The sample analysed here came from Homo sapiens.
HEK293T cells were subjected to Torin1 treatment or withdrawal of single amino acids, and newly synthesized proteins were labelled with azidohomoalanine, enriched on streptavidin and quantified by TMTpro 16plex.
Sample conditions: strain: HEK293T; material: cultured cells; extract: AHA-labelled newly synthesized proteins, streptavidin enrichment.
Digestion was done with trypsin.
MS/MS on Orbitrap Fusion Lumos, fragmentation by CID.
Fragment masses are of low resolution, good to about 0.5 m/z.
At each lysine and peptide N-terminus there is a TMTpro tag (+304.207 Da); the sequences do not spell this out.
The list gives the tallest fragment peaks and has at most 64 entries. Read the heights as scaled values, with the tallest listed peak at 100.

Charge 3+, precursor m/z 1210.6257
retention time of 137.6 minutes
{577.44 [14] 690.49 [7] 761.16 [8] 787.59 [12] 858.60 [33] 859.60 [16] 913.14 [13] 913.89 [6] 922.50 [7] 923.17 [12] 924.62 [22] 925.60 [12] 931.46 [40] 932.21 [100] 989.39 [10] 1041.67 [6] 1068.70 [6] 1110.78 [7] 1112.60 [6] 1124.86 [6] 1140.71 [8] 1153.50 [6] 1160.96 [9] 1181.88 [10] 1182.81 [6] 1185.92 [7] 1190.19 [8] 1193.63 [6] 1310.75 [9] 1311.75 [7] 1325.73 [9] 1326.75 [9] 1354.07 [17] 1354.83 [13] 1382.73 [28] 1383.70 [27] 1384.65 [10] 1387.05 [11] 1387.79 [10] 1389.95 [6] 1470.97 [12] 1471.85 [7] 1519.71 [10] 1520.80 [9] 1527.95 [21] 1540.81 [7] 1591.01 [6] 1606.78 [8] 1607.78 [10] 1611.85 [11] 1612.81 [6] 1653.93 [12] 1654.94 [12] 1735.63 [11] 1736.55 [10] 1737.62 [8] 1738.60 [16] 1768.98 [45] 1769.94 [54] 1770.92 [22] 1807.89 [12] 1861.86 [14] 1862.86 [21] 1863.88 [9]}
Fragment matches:
577.44,y5 or b3
690.49,y6
787.59,b5
858.60,b6
859.60,b6 13C
922.50,y18-H2O²⁺
924.62,y8
925.60,y8 13C
931.46,y18²⁺
989.39,y19²⁺
1068.70,b8
1124.86,b19²⁺
1140.71,y10
1153.50,b20²⁺
1160.96,y22²⁺
1181.88,b21²⁺ or b9
1310.75,b10
1311.75,b10 13C
1325.73,y12
1326.75,y12 13C
1354.07,b24²⁺
1382.73,y13
1383.70,y13 13C
1387.05,y26²⁺
1470.97,b26²⁺
1519.71,y14
1520.80,y14 13C
1606.78,y15
1607.78,y15 13C
1653.93,b13
1654.94,b13 13C
1768.98,b14
1769.94,b14 13C
1861.86,y18
Peptide call: GQSPLAPLLETLEDPSASHGGQTDAYLTLTSR (probable, 90%)
PTMs: only the fixed ones
Monoisotopic mass: 3628.8545 Da
Error: +0.2 ppm
Neutral mass: 3628.855 Da
Order taken from the database: G1-L5, P7-L8, L9-E10, T11-E13, P15-A17, G21-Q22, T23-D24, A25-Y26, L27-R32